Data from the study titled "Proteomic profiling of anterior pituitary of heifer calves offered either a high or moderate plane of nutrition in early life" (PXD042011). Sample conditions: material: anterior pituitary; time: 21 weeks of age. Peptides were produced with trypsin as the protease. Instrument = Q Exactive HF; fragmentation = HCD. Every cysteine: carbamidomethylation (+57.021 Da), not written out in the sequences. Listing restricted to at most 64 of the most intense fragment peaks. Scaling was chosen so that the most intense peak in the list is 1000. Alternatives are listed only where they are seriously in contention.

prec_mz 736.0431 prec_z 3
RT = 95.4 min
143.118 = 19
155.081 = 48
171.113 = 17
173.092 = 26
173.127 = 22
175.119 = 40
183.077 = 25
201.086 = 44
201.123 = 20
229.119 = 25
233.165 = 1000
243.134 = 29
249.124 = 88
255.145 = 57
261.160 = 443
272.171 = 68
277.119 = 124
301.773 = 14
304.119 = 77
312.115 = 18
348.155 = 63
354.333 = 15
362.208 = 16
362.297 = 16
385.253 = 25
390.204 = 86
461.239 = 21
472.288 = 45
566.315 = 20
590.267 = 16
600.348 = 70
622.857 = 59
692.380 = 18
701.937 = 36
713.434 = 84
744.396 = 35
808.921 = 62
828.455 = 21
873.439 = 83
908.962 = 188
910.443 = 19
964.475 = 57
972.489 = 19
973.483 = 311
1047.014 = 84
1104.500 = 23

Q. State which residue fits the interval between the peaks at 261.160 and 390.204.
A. Spacing 129.044 -> glutamate (E), residue mass 129.043.

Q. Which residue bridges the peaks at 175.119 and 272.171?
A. The gap is 97.052, which matches proline (P), residue mass 97.053.

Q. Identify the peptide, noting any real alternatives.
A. LFEAEEQDLFRDIQSLPR
Reliability: 99%
Alternative assignments: none

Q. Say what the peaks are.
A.
233.17	a2
261.16	b2
973.48	y16²⁺
908.96	y15²⁺
277.12	int. FE
249.12	int. FE-CO
390.20	b3
713.43	y6
1047.01	y17²⁺
873.44	y14²⁺
600.35	y5
272.17	y2
348.16	int. FEA
808.92	y13²⁺
622.86	y10²⁺
255.15	y2-NH3
964.48	y16-H2O²⁺
472.29	y4
201.09	int. EA
175.12	y1
744.40	y12²⁺
173.09	int. EA-CO
183.08	int. EA-H2O
385.25	y3
229.12	int. DL
173.13	int. SL-CO
828.46	y7
461.24	b4
566.32	y9²⁺
201.12	int. SL
362.21	a3

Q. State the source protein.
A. EH domain containing 3 (EHD3, A5D7E1), residues 270 to 287.